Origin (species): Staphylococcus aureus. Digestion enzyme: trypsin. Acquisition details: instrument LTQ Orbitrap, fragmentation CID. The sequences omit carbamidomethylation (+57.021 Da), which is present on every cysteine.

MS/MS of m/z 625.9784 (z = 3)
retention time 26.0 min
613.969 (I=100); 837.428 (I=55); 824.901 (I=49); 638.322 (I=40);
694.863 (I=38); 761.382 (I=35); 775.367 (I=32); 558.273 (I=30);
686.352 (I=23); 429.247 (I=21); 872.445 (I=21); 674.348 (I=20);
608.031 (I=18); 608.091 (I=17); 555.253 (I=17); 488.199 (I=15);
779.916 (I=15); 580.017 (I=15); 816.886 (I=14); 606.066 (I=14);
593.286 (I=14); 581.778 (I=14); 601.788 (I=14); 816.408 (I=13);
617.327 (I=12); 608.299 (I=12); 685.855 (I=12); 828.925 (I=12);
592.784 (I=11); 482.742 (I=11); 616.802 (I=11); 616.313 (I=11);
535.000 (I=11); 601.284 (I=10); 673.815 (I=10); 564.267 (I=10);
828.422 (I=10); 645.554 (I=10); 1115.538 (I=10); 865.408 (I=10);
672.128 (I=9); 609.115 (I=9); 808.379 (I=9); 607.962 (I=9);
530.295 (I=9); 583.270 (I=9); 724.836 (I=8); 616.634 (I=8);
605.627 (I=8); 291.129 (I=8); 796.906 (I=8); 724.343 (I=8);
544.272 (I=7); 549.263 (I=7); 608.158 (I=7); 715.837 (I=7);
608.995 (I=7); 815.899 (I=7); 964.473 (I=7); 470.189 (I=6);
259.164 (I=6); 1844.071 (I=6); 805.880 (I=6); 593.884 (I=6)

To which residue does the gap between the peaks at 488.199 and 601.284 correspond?
Measured gap 113.085 versus residue mass 113.084: a match to leucine or isoleucine (L/I).

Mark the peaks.
y4+ (429.247), y5+ (530.295), y6+ (617.327), y7+ (674.348), y8+ (761.382), y11++ (581.778), y12++ (638.322), y13++ (694.863), y15++ (779.916), y16++ (837.428), b5+ (488.199), b6+ (601.284), b10+ (1115.538), b10++ (558.273), b11++ (601.788), b13++ (673.815), b14++ (724.343), b16++ (816.886), b17++ (865.408), y13-H2O++ (685.855), y13-NH3++ (686.352), y16-H2O++ (828.422), b5-H2O+ (470.189), b6-H2O+ (583.270), b10-H2O++ (549.263), b11-H2O++ (592.784), b11-H2O++ 13C (593.286), y16-H2O++ 13C (828.925)

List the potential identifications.
SDDGLILHYTSGSTGQPK (strong, 90%)

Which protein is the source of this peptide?
Putative long chain fatty acid-CoA ligase VraA (acsA, A0A8G2HXY4), residues 203 to 220 (other genes whose proteins hold it: 4).

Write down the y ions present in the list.
y4, y5, y6, y7, y8, y11, y12, y13, y15 and y16.

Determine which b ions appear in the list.
b5, b6, b10, b11, b13, b14, b16 and b17.